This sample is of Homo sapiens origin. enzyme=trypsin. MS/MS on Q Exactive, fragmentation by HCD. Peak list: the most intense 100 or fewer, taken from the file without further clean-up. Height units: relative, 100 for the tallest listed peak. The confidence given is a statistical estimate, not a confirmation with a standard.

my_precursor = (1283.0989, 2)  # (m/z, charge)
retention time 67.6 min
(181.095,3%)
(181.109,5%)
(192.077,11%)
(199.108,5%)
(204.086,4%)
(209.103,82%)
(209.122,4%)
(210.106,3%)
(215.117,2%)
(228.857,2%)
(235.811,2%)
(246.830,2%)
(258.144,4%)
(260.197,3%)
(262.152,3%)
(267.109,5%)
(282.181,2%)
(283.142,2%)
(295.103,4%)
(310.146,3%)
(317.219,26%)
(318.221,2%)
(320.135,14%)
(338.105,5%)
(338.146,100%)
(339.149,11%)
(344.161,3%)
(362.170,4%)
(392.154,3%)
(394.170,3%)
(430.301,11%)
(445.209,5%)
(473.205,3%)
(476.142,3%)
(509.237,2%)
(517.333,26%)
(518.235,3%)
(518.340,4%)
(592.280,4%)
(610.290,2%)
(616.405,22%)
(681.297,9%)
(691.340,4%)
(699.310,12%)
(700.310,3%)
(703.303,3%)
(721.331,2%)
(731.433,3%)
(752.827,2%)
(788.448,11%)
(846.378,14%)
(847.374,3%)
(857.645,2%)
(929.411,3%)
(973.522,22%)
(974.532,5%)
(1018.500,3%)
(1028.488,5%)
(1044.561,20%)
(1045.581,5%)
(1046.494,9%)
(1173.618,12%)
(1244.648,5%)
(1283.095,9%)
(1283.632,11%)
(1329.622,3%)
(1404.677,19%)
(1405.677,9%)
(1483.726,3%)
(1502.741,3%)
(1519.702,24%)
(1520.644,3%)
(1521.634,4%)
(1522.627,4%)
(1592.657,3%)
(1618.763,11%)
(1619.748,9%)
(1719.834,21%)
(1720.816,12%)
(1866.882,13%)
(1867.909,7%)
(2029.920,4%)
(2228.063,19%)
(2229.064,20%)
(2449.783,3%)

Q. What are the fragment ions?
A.
- 181.10: PT-H2O internal
- 181.11: a2
- 199.11: PT internal
- 209.10: b2
- 210.11: b2 isotope
- 258.14: SIG internal
- 260.20: y2
- 267.11: HE internal
- 310.15: a3
- 317.22: y3
- 318.22: y3 isotope
- 320.14: b3-H2O
- 338.15: b3
- 339.15: b3 isotope
- 344.16: PTY-H2O internal
- 362.17: PTY internal
- 430.30: y4
- 476.14: DC(cam)AE internal
- 509.24: PTYF internal
- 517.33: y5
- 518.24: b5-H2O
- 518.34: y5 isotope
- 610.29: PTYFT internal
- 616.41: y6
- 681.30: b6-H2O
- 699.31: b6
- 700.31: b6 isotope
- 731.43: y7
- 788.45: y8
- 846.38: b7
- 847.37: b7 isotope
- 929.41: b8-H2O
- 973.52: y10
- 974.53: y10 isotope
- 1018.50: a9
- 1028.49: b9-H2O
- 1044.56: y11
- 1046.49: b9
- 1173.62: y12
- 1244.65: y13
- 1283.10: p++
- 1404.68: y14
- 1405.68: y14 isotope
- 1519.70: y15
- 1521.63: b13
- 1522.63: b13 isotope
- 1592.66: b14
- 1618.76: y16
- 1719.83: y17
- 1866.88: y18
- 2029.92: y19
- 2228.06: y21
- 2229.06: y21 isotope

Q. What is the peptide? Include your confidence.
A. AHEPTYFTVDC(cam)AEAGQGDVSIGIK [99%]

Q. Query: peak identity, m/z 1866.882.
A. The signal at m/z 1866.882 is annotated y18: the last 18 residues (FTVDCAEAGQGDVSIGIK), charge 1+.

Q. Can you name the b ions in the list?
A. b2, b3, b6, b7, b9, b13 and b14.

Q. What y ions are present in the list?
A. y2, y3, y4, y5, y6, y7, y8, y10, y11, y12, y13, y14, y15, y16, y17, y18, y19 and y21.

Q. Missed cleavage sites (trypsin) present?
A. No missed cleavages.